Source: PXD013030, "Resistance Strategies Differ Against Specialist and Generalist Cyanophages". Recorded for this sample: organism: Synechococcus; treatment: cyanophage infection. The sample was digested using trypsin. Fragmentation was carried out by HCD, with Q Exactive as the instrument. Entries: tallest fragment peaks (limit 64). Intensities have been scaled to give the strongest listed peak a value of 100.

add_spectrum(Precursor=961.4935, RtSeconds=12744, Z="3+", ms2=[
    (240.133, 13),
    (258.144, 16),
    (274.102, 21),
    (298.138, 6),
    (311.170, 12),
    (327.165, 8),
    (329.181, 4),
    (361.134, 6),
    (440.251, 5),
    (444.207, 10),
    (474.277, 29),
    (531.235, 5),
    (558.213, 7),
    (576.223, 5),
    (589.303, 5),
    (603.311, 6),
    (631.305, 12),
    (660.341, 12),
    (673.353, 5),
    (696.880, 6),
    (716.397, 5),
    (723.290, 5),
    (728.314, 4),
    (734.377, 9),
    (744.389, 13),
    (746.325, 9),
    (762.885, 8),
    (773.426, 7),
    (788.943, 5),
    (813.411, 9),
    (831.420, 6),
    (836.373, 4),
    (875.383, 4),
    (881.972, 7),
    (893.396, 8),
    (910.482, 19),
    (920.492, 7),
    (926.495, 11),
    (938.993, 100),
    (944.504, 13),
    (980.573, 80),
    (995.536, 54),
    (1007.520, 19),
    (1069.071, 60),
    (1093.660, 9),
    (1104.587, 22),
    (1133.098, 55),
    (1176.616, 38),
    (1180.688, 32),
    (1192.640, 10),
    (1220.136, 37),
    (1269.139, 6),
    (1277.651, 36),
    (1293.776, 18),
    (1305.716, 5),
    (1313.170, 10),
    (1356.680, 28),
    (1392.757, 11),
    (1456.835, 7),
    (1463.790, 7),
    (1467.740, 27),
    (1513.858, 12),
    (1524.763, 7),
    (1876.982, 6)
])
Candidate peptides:
#1 AVSADSSGAFIGGGELASLK[Carbamidomethyl]SFIADGNKR (fairly high, 90%)
Mods: carbamidomethylation on K20
Chemical formula: C124H200N36O43
Theoretical neutral mass: 2881.4570 Da
Bond coverage: 23 of 28
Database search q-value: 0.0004
Precursor neutral mass: 2881.459 Da
Order not fixed by the main ion series: A1-V2, G14-E15, G26-R29
Annotated peaks: 474.277 y_4, 589.303 y_5, 660.341 y_6, 773.426 y_7, 920.492 y_8, 1007.520 y_9, 1192.640 y_10, 1305.716 y_11, 1392.757 y_12, 696.880 y_12^2+, 1463.790 y_13, 788.943 y_14^2+, 881.972 y_16^2+, 910.482 y_17^2+, 1876.982 y_18, 938.993 y_18^2+, 995.536 y_19^2+, 1069.071 y_20^2+, 1104.587 y_21^2+, 1133.098 y_22^2+, 1176.616 y_23^2+, 1220.136 y_24^2+, 1277.651 y_25^2+, 1313.170 y_26^2+, 1356.680 y_27^2+, 258.144 b_3, 329.181 b_4, 444.207 b_5, 531.235 b_6, 746.325 b_9, 893.396 b_10, 1269.139 y_25-NH3^2+, 240.133 b_3-H2O, 311.170 b_4-H2O, 728.314 b_9-H2O, 875.383 b_10-H2O, 274.102 int SAD, 361.134 int SADS